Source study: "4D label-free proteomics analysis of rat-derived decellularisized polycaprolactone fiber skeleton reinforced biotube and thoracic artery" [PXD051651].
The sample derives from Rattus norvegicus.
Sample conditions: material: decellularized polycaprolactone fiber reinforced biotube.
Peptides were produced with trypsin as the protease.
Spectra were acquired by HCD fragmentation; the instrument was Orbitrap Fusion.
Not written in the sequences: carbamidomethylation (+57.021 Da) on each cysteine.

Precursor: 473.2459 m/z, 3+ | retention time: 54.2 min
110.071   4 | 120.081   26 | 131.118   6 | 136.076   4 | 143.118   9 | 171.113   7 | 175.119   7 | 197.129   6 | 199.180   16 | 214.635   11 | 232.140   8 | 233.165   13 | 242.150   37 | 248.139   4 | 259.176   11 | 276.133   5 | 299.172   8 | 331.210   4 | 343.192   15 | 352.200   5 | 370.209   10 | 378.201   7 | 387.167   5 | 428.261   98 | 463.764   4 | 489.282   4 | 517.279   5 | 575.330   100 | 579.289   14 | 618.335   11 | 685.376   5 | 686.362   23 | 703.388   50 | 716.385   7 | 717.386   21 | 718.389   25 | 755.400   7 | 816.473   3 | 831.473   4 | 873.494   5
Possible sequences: {"FISTDVHGIWSR": "90%"}
Mods: none
Cleavages seen: 4 of 11
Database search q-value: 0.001
Protein: Ubiquitin-like modifier activating enzyme 6 (Uba6, A0ABK0LTY5)
Order taken from the database: F1-I2, S3-V6, G8-S11
Assignments: 175.119 = y1, 618.335 = y5, 755.400 = y6, 378.201 = y6(2+), 579.289 = y10(2+), 233.165 = a2, 110.071 = Imm-H, 120.081 = Imm-F